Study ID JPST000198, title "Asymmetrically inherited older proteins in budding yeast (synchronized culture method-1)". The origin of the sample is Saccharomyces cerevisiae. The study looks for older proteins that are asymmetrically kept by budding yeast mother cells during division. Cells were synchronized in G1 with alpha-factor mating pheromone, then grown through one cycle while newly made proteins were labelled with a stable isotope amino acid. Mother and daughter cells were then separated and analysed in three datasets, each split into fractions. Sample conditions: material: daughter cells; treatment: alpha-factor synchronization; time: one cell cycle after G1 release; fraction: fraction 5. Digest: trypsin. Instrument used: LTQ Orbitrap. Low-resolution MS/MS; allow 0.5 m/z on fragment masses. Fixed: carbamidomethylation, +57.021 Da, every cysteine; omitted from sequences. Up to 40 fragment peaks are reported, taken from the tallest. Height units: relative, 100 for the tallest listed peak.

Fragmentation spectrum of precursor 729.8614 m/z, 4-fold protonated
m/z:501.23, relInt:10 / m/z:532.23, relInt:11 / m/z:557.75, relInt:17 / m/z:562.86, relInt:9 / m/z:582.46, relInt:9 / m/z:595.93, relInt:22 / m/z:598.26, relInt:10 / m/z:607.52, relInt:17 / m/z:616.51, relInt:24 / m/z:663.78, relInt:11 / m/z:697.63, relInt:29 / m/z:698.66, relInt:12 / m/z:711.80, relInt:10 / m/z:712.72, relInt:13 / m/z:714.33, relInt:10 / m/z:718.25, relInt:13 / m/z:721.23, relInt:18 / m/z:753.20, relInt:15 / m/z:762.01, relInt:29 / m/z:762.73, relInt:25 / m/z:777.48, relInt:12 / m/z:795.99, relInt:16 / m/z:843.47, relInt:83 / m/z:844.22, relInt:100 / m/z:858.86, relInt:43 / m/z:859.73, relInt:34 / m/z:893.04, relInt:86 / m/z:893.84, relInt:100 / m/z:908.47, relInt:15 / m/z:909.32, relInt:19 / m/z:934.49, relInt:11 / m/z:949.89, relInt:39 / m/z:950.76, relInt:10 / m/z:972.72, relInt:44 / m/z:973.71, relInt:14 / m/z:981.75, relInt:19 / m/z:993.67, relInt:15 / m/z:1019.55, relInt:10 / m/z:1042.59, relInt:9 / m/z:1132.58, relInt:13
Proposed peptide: SKNDSPSDTSIVYETVIHDNDLNKPK
Reliability: high, 90%
Mods: none
Bond coverage: 7 of 25
Measured neutral mass: 2915.416 Da
Order not shown by the fragments: S1-S5, P6-S10, T15-N20, D21-K26
Fragment annotation: 532.23 (b5), 562.86 (y14^3), 582.46 (y5-NH3), 595.93 (y15^3), 616.51 (b12^2), 714.33 (y6), 762.01 (y13^2), 762.73 (b14^2), 795.99 (y21^3), 843.47 (y14^2), 893.04 (y15^2), 949.89 (y16^2), 1019.55 (b10), 1132.58 (b11)